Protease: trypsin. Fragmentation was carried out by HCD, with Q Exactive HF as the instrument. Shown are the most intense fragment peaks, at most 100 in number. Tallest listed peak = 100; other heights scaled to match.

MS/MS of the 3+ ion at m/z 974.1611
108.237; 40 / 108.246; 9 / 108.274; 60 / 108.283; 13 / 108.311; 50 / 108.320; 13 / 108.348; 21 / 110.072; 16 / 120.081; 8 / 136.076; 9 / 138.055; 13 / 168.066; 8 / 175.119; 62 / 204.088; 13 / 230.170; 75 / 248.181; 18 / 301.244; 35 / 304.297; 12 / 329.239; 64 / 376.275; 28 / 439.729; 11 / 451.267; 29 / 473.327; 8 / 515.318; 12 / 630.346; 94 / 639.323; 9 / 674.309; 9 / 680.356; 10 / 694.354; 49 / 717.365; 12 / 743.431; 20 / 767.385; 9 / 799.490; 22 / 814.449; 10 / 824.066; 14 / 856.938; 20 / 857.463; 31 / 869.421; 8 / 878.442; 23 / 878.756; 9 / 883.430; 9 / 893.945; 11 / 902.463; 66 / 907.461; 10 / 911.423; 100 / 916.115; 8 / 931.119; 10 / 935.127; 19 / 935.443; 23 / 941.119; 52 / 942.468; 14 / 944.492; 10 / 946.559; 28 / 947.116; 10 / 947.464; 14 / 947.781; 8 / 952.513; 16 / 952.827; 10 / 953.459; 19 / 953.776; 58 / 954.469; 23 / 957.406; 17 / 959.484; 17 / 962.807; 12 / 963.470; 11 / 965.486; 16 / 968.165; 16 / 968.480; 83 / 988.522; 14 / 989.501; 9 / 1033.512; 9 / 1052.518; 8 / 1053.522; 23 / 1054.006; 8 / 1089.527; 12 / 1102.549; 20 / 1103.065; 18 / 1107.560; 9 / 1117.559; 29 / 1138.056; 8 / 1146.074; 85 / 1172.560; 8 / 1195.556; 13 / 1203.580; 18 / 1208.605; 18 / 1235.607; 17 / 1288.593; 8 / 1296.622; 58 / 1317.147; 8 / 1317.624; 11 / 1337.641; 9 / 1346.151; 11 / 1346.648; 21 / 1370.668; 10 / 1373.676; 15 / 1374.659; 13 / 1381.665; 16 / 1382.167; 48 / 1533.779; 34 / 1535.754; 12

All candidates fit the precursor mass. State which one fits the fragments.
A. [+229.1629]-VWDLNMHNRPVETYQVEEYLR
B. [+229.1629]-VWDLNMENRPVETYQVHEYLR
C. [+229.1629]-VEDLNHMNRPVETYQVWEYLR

B ([+229.1629]-VWDLNMENRPVETYQVHEYLR). b and y ions with a match: 15 for A, 27 for B and 7 for C.

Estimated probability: 0.99
Assignments: b3 630.35, y18 2+ 1146.07, prec-NH3 3+ 968.48, intact tag 230.17, y14 2+ 902.46, b1 329.24, y1 175.12, y20 2+ 1296.62, b9 2+ 694.35, a1 301.24, y12 1533.78, b7 1117.56, y3 451.27, b16 2+ 1102.55, b12 2+ 856.94, b4 743.43, y19 2+ 1203.58, y9 1208.61, b18 2+ 1235.61, immonium H 110.07, prec-H2O 3+ 968.17, b20 2+ 1373.68, b6 988.52, b2 515.32, y17 2+ 1089.53, y5 717.37, y14-NH3 2+ 893.95, b9-NH3 1370.67, y7 944.49, b13 2+ 907.46, y10 1337.64, y12 2+ 767.39, immonium Y 136.08, y8 1107.56, b19 2+ 1317.15